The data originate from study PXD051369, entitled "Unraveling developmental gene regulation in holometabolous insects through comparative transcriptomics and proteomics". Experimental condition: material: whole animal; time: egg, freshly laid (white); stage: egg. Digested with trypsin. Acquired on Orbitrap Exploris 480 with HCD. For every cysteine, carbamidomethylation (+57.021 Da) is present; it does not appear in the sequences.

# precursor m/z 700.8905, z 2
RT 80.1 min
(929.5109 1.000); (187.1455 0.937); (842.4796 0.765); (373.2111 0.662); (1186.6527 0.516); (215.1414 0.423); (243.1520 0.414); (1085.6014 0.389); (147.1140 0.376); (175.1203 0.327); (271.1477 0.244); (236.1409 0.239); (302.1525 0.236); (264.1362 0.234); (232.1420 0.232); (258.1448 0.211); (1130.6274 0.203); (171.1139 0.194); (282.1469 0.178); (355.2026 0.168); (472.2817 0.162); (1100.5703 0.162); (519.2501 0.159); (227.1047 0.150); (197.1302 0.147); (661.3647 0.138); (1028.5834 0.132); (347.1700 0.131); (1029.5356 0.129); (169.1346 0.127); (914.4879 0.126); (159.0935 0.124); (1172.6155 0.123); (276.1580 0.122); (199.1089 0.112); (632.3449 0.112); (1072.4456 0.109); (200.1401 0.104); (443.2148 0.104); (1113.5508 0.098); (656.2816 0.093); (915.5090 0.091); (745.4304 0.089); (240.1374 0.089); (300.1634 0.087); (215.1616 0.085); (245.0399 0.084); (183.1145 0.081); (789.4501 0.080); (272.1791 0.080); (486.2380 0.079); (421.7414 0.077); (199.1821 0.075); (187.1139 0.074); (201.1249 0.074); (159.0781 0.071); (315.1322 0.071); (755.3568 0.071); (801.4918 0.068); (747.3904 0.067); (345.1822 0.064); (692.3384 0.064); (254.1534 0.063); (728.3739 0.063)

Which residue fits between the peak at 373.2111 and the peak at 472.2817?
Spacing 99.0706 -> valine (V), residue mass 99.0684.

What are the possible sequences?
TLTGVSPLITNER
Assignment confidence: good, 90%

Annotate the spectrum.
159.0781 = int(TG), 175.1203 = y1, 187.1455 = a2, 197.1302 = b2-H2O, 215.1414 = b2, 240.1374 = int(TGV-H2O), 258.1448 = int(TGV), 345.1822 = int(TGVS), 355.2026 = b4-H2O, 373.2111 = b4, 421.7414 = y7++, 472.2817 = b5, 519.2501 = y4, 632.3449 = y5, 745.4304 = y6, 842.4796 = y7, 929.5109 = y8, 1028.5834 = y9, 1085.6014 = y10, 1186.6527 = y11

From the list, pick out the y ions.
y1, y4, y5, y6, y7, y8, y9, y10 and y11.